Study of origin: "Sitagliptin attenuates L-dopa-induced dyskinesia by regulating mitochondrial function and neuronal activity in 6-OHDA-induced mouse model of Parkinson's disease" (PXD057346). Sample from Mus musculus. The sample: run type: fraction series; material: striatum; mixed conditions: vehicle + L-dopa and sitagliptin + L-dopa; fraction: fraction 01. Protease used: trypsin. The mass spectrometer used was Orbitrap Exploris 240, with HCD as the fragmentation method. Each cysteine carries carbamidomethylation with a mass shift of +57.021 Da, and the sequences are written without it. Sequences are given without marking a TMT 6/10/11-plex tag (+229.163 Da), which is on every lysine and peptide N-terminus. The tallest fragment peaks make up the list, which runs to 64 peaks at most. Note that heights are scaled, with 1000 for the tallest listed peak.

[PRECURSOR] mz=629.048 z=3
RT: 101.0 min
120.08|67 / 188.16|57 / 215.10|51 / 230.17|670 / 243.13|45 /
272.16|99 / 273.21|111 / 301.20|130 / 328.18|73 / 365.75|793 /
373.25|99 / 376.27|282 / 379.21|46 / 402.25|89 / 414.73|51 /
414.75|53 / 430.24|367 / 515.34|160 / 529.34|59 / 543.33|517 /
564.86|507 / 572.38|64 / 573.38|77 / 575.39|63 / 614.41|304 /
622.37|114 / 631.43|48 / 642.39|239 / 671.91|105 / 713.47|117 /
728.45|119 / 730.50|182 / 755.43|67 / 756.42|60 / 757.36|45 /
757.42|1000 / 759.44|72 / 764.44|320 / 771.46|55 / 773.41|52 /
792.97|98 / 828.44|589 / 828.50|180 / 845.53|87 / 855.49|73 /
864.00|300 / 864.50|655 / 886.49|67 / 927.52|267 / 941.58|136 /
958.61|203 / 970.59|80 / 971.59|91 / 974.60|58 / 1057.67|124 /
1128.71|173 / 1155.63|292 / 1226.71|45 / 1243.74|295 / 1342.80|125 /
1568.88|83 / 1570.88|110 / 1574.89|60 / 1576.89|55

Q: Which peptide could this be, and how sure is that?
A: AELVDAVLDVVRK, 0.99

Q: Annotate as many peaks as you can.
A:
mz,ion
215.10,internal-VD
230.17,intact tag
243.13,internal-EL
273.21,a1
301.20,b1
328.18,internal-LVD
365.75,y4++
376.27,y1
402.25,a2
414.75,y5-NH3++
430.24,b2
529.34,y7++
543.33,b3
564.86,y8++
614.41,y3-NH3
622.37,y9++
631.43,y3
642.39,b4
671.91,y10++
713.47,y4-NH3
728.45,y11++
730.50,y4
755.43,b12++
757.42,b5
792.97,y12++
828.50,y5-NH3
845.53,y5
927.52,b7
941.58,y6-NH3
958.61,y6
1057.67,y7
1128.71,y8
1155.63,b9
1226.71,y9-NH3
1243.74,y9
1342.80,y10

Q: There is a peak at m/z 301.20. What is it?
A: Identity of m/z 301.20: b1 - the first residue (A), charge 1+.

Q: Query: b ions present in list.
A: b1, b2, b3, b4, b5, b7, b9 and b12.